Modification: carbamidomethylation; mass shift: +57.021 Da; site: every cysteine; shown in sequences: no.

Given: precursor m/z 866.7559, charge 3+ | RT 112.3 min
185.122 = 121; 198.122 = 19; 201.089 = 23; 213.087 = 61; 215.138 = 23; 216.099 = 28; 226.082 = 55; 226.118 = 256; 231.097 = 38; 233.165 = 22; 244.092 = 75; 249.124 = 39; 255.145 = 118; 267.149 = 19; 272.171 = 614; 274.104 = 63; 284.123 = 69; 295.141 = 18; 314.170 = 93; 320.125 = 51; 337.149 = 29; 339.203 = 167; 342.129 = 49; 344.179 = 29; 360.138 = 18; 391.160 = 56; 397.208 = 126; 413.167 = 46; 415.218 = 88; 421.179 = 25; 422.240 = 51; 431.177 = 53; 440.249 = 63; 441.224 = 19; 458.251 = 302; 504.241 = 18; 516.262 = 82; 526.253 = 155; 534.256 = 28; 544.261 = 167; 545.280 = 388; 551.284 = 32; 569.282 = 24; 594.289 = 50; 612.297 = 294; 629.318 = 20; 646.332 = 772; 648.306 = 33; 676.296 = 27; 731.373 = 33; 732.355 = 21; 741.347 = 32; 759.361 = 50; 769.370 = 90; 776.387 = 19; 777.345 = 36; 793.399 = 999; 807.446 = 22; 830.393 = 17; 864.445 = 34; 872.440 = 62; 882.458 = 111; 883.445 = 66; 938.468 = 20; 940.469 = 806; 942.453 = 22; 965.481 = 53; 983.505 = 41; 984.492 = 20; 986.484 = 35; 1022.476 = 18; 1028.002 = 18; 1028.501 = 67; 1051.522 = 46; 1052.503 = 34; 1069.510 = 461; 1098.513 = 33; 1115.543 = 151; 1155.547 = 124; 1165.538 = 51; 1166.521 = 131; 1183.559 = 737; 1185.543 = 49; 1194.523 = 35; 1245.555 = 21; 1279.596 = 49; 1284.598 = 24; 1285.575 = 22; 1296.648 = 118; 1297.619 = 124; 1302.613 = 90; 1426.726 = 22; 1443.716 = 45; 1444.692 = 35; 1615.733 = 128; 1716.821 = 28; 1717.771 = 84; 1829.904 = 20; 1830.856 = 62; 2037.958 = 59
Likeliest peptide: LAETEPQLTGDFLNEFFTSWPR
Estimated confidence: 99%
Lower-ranked matches: -
Modified residues: none; Precursor mass error: +0.8 ppm; Share of listed intensity explained: 82%; Backbone bonds with an ion: 16 of 21; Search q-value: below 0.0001; Precursor neutral mass: 2597.246 Da
Annotated peaks: 198.122 internal-PQ-CO | 201.089 internal-AE | 213.087 internal-ET-H2O | 215.138 internal-LT | 216.099 internal-NE-CO | 226.082 internal-NE-H2O | 226.118 internal-PQ | 231.097 internal-ET | 244.092 internal-NE | 249.124 internal-FT | 255.145 y2-NH3 | 272.171 y2 | 274.104 internal-TGD | 314.170 b3 | 320.125 internal-GDF | 339.203 internal-PQL | 342.129 internal-ETE-H2O | 360.138 internal-ETE | 391.160 internal-NEF | 397.208 y6²⁺ | 415.218 b4 | 431.177 internal-AETE | 440.249 internal-PQLT | 441.224 y3-NH3 | 458.251 y3 | 516.262 a5 | 526.253 b5-H2O | 544.261 b5 | 545.280 y4 | 612.297 internal-PQLTGD | 646.332 y5 | 769.370 b7 | 793.399 y6 | 864.445 b8-H2O | 882.458 b8 | 940.469 y7 | 965.481 b9-H2O | 983.505 b9 | 1028.002 y17²⁺ | 1069.510 y8 | 1155.547 b11 | 1165.538 y9-H2O | 1166.521 y9-NH3 | 1183.559 y9 | 1279.596 y10-NH3 | 1284.598 b12-H2O | 1285.575 b12-NH3 | 1296.648 y10 | 1302.613 b12 | 1443.716 y11 | 1615.733 y13 | 1716.821 y14 | 1829.904 y15 | 2037.958 y17-NH3

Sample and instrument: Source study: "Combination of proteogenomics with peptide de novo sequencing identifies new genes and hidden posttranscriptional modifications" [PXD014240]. The biological source of the sample is Sordaria macrospora. Enzyme used for proteolysis: trypsin.